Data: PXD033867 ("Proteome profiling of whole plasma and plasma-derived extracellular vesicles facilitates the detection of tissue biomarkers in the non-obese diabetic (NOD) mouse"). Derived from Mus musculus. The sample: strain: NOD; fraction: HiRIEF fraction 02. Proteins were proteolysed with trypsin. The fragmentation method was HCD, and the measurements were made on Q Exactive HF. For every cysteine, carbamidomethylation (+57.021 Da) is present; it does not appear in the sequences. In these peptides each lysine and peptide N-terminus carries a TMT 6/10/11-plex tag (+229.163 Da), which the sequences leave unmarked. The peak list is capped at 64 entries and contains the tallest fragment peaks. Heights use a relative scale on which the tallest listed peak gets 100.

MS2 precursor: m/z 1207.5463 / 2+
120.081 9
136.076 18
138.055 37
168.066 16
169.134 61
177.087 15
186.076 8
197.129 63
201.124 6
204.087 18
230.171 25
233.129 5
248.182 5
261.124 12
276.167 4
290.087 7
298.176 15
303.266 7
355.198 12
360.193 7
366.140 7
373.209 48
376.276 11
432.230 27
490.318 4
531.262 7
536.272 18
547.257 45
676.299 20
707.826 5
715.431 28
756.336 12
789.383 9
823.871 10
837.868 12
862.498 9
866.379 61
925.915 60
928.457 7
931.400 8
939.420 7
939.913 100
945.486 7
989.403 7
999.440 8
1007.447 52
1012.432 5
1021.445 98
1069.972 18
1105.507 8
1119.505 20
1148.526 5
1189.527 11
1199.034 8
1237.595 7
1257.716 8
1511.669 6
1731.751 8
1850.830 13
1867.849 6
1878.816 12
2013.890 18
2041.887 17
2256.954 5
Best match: SDDEIRYECNYGFYPVTG
Certainty: 0.99
Other possibilities: none
Molecular formula: C104[13C]4H153N24[15N]O36S
Calculated monoisotopic mass: 2413.0735 Da
Explained intensity: 76%
Bonds covered: 13 of 17
Measured neutral mass: 2413.078 Da
Labelled peaks:
* 120.081 = imm F
* 136.076 = imm Y
* 169.134 = internal-PV-CO
* 177.087 = y2
* 197.129 = internal-PV
* 201.124 = internal-VT
* 230.171 = tag ion
* 233.129 = internal-YP-CO
* 261.124 = internal-YP
* 298.176 = internal-PVT
* 355.198 = y4-H2O
* 360.193 = internal-YPV
* 373.209 = y4
* 432.230 = b2
* 536.272 = y5
* 547.257 = b3
* 676.299 = b4
* 756.336 = b10^2+
* 789.383 = b5
* 837.868 = b11^2+
* 866.379 = b12^2+
* 925.915 = y15-NH3^2+
* 928.457 = b6-NH3
* 931.400 = b13-NH3^2+
* 939.913 = b13^2+
* 945.486 = b6
* 1012.432 = b14-H2O^2+
* 1021.445 = b14^2+
* 1069.972 = b15^2+
* 1119.505 = b16^2+
* 1199.034 = precursor-NH3^2+
* 1237.595 = b8
* 1511.669 = b10
* 1731.751 = b12
* 1850.830 = a13
* 1867.849 = y15
* 1878.816 = b13
* 2013.890 = a14
* 2041.887 = b14